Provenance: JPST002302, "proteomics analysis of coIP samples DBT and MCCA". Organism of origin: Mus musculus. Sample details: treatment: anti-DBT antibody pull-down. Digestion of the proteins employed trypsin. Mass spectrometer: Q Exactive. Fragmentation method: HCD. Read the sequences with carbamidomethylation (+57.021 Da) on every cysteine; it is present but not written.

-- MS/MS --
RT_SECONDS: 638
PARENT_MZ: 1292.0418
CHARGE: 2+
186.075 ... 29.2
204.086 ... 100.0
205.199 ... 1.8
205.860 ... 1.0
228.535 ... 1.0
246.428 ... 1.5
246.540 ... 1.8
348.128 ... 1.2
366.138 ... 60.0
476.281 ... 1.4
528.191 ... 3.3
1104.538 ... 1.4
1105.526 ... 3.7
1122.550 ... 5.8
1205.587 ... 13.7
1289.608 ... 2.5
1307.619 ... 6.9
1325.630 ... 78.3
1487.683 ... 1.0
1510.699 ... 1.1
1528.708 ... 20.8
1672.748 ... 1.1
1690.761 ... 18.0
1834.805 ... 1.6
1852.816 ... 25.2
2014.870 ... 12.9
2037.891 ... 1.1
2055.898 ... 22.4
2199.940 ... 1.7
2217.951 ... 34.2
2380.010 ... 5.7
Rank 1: not identified